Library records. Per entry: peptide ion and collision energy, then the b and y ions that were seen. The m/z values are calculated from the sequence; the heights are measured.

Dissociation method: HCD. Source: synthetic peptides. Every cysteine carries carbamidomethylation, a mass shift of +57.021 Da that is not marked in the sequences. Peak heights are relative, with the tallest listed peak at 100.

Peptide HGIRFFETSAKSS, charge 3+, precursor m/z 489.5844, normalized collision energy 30
106.050 <37> y1
193.082 <100> y2
195.088 <19> b2
308.172 <5> b3
321.177 <22> y3
379.708 <6> b6^2
392.214 <6> y4
444.230 <30> b7^2
494.754 <42> b8^2
538.270 <94> b9^2
573.788 <66> b10^2
580.294 <8> y6
636.833 <9> y11^2
637.836 <43> b11^2
665.344 <38> y12^2
887.452 <11> b7
1075.532 <9> b9
1146.569 <30> b10

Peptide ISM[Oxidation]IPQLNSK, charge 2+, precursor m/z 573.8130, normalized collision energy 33
147.113 <1> y1
201.123 <4> b2
234.145 <3> y2
343.695 <3> y6^2
348.159 <20> b3
461.272 <8> y4
517.271 <2> y9^2
558.296 <2> b5
589.330 <3> y5
686.383 <100> y6
799.467 <16> y7
946.503 <5> y8
1033.535 <8> y9

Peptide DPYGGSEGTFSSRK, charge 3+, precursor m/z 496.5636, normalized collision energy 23
213.087 <16> b2
312.677 <4> y5^2
363.201 <1> y6^2
376.150 <9> b3
390.246 <2> y3
391.711 <4> y7^2
433.172 <4> b4
456.233 <2> y8^2
477.278 <7> y4
499.749 <3> y9^2
528.259 <18> y10^2
556.770 <100> y11^2
624.346 <5> y5
638.302 <63> y12^2
686.828 <1> y13^2
763.289 <1> b8
782.416 <2> y7
864.337 <1> b9

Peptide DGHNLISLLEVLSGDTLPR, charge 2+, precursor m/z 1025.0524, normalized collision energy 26
272.172 <29> y2
310.115 <29> b3
385.256 <7> y3
424.158 <43> b4
486.303 <29> y4
537.242 <100> b5
650.326 <100> b6
658.352 <21> y6
737.358 <21> b7
745.384 <50> y7
850.442 <29> b8
858.468 <36> y8
939.028 <21> y17^2
957.536 <29> y9
963.526 <29> b9
1086.579 <50> y10
1092.568 <21> b10
1191.637 <21> b11
1199.663 <50> y11
1304.721 <14> b12
1312.747 <21> y12
1399.779 <86> y13
1512.863 <36> y14

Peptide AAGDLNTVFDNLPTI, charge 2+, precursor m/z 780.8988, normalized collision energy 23
132.102 <3> y1
233.150 <4> y2
315.130 <2> b4
330.202 <100> y3
428.214 <4> b5
443.286 <4> y4
542.257 <3> b6
643.305 <4> b7
672.356 <4> y6
742.373 <10> b8
819.425 <10> y7
889.441 <3> b9
918.493 <2> y8
1004.468 <3> b10
1118.511 <7> b11
1231.595 <28> b12

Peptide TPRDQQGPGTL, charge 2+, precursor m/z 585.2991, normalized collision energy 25
132.102 <5> y1
233.150 <22> y2
355.209 <8> b3
387.224 <49> y4
392.191 <5> b7^2
440.717 <8> b8^2
444.245 <46> y5
469.228 <22> b9^2
470.236 <5> b4
519.752 <100> b10^2
534.775 <11> y10^2
572.304 <8> y6
598.294 <19> b5
726.353 <62> b6
783.374 <70> b7
937.449 <19> b9
971.490 <3> y9
1038.496 <8> b10

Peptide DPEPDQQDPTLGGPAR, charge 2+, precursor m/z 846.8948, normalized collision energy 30
213.087 <24> b2
342.130 <29> b3
343.209 <6> y3
457.252 <34> y5
570.336 <7> y6
676.334 <100> y13^2
682.268 <5> b6
768.436 <96> y8
883.463 <35> y9
925.353 <10> b8
1011.522 <19> y10
1139.580 <6> y11
1254.607 <10> y12
1351.660 <60> y13

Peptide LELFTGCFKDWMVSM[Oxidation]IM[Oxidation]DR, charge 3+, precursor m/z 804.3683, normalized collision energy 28
175.119 <15> y1
243.134 <100> b2
290.146 <6> y2
356.218 <31> b3
392.670 <16> y6^2
437.181 <14> y3
442.204 <7> y7^2
503.286 <8> b4
550.265 <20> y4
697.301 <15> y5
784.333 <59> y6
883.401 <39> y7
904.385 <37> y14^2
954.909 <54> y15^2
1014.442 <19> y8
1028.443 <49> y16^2
1084.985 <35> y17^2
1211.577 <8> b10
1315.548 <8> y10
1397.656 <9> b11
1528.696 <8> b12

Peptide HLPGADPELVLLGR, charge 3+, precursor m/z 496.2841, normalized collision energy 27
175.119 <4> y1
229.658 <3> y4^2
232.140 <23> y2
251.150 <32> b2
279.192 <3> y5^2
296.148 <2> b6^2
335.734 <2> y6^2
344.674 <16> b7^2
345.224 <49> y3
405.224 <3> b4
409.196 <12> b8^2
448.782 <32> y8^2
458.309 <100> y4
465.738 <14> b9^2
476.262 <11> b5
515.272 <8> b10^2
557.377 <89> y5
571.814 <1> b11^2
591.289 <65> b6
618.851 <4> y12^2
670.461 <53> y6
688.341 <5> b7
799.504 <10> y7
817.384 <76> b8
896.556 <7> y8
930.468 <33> b9
1029.536 <9> b10
1142.620 <2> b11

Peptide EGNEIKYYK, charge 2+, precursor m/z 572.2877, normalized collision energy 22
147.113 <59> y1
187.071 <6> b2
301.114 <10> b3
310.176 <36> y2
422.234 <1> y6^2
430.157 <16> b4
473.239 <37> y3
479.256 <35> y7^2
507.766 <100> y8^2
543.241 <12> b5
601.334 <41> y4
671.336 <4> b6
714.419 <26> y5
834.399 <12> b7
843.461 <9> y6
957.504 <5> y7
997.463 <27> b8
1014.525 <2> y8

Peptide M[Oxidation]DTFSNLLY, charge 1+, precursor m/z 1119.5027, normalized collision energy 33
263.070 <100> b2
364.117 <74> b3
511.186 <26> b4
598.218 <22> b5
712.261 <22> b6
825.345 <81> b7

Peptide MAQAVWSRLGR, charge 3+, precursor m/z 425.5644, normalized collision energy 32
175.119 <8> y1
203.085 <10> b2
232.140 <3> y2
294.682 <5> y5^2
331.143 <3> b3
345.224 <5> y3
387.722 <19> y6^2
437.256 <19> y7^2
472.775 <56> y8^2
536.804 <72> y9^2
572.323 <100> y10^2
588.358 <2> y5
774.437 <5> y6
873.505 <2> y7
944.542 <2> y8

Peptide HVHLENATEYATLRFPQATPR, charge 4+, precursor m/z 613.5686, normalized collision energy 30
237.135 <7> b2
308.664 <8> b5^2
335.188 <1> y6^2
365.685 <41> b6^2
373.219 <1> y3
374.194 <6> b3
401.204 <34> b7^2
444.257 <2> y4
451.728 <10> b8^2
486.772 <2> y8^2
487.278 <8> b4
516.249 <15> b9^2
543.314 <13> y9^2
593.838 <54> y10^2
597.781 <2> b10^2
616.320 <9> b5
629.357 <71> y11^2
669.368 <2> y6
710.888 <100> y12^2
730.363 <10> b6
775.410 <64> y13^2
801.400 <13> b7
816.436 <3> y7
825.934 <37> y14^2
861.452 <10> y15^2
902.448 <2> b8
918.474 <6> y16^2
1031.490 <9> b9